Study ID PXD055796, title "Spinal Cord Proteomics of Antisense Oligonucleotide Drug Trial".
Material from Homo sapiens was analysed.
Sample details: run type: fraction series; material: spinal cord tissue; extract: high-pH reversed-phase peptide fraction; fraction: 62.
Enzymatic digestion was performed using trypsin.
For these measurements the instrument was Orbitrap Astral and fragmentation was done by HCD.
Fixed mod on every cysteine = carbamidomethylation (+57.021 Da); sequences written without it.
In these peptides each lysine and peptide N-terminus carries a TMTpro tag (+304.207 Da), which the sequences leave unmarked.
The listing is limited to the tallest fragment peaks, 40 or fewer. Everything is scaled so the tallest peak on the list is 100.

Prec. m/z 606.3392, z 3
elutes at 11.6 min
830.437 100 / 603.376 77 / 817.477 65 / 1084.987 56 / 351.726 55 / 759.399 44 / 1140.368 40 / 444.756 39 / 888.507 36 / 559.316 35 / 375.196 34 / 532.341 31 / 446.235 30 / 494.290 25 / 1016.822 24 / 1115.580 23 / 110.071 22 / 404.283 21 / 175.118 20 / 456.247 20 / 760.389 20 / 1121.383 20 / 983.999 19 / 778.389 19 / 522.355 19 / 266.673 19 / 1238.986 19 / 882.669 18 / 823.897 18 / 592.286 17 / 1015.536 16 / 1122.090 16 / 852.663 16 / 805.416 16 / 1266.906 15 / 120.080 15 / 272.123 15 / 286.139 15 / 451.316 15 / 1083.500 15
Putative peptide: VQAVDAVAAELAAER (prob. 0.99)
PTMs: only the fixed ones | Molecular formula: C72[13C]7H134N20[15N]2O26 | Theoretical neutral mass: 1816.0015 Da | Mass error: -3.2 ppm | Explained intensity: 50% | Backbone bonds with an ion: 12 of 14 | Protein match: Spectrin beta chain, non-erythrocytic 2 (SPTBN2, O15020) | Measured neutral mass: 1815.996 Da | Stretches of unproven order: A9-E10, A13-E14
Peak assignments: y_1 at 175.12, y_3 at 375.20, y_4 at 446.24, y_5 at 559.32, y_7 at 759.40, y_8 at 830.44, y_11 at 1115.58, b_1 at 404.28, b_2 at 532.34, b_3 at 603.38, b_5 at 817.48, b_6 at 888.51, y_9-H2O 2+ at 456.25, int(AAE) at 272.12, int(AVD) at 286.14